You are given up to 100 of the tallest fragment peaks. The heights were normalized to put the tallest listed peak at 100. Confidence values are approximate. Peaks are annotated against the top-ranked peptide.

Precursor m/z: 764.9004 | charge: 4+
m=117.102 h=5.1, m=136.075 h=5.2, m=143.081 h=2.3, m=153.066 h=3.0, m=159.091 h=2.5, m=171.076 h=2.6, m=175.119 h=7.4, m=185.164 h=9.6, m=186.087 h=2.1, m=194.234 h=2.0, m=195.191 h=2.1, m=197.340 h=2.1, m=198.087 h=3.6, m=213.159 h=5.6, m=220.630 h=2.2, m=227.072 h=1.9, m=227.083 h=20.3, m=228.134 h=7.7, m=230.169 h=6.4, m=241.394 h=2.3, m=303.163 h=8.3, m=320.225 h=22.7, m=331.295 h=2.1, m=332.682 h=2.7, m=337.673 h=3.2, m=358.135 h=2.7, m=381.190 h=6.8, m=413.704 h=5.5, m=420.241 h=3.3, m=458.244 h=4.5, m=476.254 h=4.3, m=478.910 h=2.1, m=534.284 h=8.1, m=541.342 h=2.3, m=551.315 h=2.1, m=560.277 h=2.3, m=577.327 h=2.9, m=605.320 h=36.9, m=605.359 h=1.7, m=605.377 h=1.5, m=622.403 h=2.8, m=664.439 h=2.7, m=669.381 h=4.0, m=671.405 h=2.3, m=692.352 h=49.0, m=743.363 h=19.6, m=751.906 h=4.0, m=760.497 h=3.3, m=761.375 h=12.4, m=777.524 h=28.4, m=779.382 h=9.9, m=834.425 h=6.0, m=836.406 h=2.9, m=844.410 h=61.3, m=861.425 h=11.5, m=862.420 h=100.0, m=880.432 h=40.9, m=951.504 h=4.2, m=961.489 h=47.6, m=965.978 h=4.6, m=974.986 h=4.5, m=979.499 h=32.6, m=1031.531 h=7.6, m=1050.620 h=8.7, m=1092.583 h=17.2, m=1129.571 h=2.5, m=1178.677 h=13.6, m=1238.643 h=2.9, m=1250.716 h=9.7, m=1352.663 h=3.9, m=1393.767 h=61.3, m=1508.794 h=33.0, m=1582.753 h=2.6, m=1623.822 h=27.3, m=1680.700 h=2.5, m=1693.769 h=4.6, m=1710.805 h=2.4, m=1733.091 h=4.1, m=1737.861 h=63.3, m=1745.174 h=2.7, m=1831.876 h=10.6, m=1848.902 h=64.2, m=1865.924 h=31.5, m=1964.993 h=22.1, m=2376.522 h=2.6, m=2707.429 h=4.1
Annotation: 175.119 (y1+ +R) | 664.439 (y3+ +GK[+304.2071]) | 777.524 (y4+ +I) | 1050.620 (y7+ +TGD) | 1178.677 (y8+ +Q) | 1393.767 (y11+ +GSA) | 1508.794 (y12+ +D) | 1623.822 (y13+ +D) | 1737.861 (y14+ +N) | 1865.924 (y15+ +Q) | 1964.993 (y16+ +V) | 420.241 (b1+ +[+304.2071]-D) | 534.284 (b3+ +GG) | 605.320 (b4+ +A) | 692.352 (b5+ +S) | 779.382 (b6+ +S) | 880.432 (b7+ +T) | 979.499 (b8+ +V) | 1092.583 (b9+ +L) | 760.497 (y4-NH3+) | 1848.902 (y15-NH3+) | 761.375 (b6-H2O+) | 862.420 (b7-H2O+) | 961.489 (b8-H2O+) | 577.327 (a4+) | 951.504 (a8+) | 185.164 (int VL-CO) | 186.087 (int GGA) | 213.159 (int VL) | 228.134 (int VQ) | 358.135 (int QND)
Sequence: [+304.2071]-DGGASSTVLVQNDDGSAQTGDIGK[+304.2071]R
Confidence: confident
Mods: a TMTpro tag on the N-terminus and a TMTpro tag on K24
Mass error: +1.9 ppm
Intensity explained: 70%
Backbone bonds with an ion: 18 of 24
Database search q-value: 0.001
Residues whose order the peaks leave open: G15-A17, T19-D21, G23-K24

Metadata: Digestion enzyme: trypsin. Acquired on Orbitrap Exploris 480. Fragments with a clear isotope pattern were recalculated as singly charged ions.